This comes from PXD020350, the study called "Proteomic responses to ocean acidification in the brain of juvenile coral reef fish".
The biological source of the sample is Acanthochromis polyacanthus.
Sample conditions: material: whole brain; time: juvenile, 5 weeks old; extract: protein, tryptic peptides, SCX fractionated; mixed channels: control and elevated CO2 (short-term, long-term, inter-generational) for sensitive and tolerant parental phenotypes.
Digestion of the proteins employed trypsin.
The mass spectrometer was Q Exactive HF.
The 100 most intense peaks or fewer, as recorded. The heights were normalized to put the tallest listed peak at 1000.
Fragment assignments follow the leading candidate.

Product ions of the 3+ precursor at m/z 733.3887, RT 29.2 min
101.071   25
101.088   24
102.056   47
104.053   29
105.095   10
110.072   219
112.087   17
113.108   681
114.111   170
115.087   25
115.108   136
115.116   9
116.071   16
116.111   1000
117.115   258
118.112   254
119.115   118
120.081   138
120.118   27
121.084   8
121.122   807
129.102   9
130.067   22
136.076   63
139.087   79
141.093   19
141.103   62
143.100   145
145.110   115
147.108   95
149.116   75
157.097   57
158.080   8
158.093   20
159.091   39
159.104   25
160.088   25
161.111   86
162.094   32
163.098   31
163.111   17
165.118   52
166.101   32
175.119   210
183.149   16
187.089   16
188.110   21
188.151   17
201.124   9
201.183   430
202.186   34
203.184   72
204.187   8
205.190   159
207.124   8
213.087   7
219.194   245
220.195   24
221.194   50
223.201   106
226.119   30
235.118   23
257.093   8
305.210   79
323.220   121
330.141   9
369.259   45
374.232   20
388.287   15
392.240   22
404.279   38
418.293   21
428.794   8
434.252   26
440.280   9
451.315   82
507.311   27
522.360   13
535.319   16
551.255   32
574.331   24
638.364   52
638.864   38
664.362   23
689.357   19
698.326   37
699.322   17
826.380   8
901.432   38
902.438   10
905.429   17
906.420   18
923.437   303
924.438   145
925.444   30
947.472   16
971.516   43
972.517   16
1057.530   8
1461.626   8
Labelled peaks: 175.119 [y(1) +R], 551.255 [y(5)], 698.326 [y(6) +F], 826.380 [y(7) +Q], 923.437 [y(8) +P], 1461.626 [y(12)], 369.259 [b(1)²⁺ +[+304.2054]-K[+304.2054]], 507.311 [b(3)²⁺ +FE], 638.364 [b(5)²⁺ +FD], 158.093 [y(1)-NH3], 330.141 [y(3)-NH3], 905.429 [y(8)-H2O], 906.420 [y(8)-NH3], 101.071 [Q immonium], 102.056 [E immonium], 112.087 [R-NH3 immonium], 305.210 [whole tag], 113.108 [reporter], 114.111 [reporter], 115.108 [reporter], 115.116 [reporter], 116.111 [reporter], 117.115 [reporter], 118.112 [reporter], 119.115 [reporter], 120.118 [reporter], 121.122 [reporter], 638.864 [b(5)²⁺ 13C], 924.438 [y(8) 13C], 925.444 [y(8) 13C2]
Shortlist:
  [+304.2054]-K[+304.2054]FEFDPQFGFGDR (prob. 0.99)
PTMs: an iTRAQ 8-plex tag on the N-terminus and an iTRAQ 8-plex tag on K1; Matched intensity: 57%; Backbone bonds with an ion: 7 of 12; Protein match: NADH dehydrogenase [ubiquinone] 1 beta subcomplex subunit 7 (A0A3Q1EVD5); Location: 22-34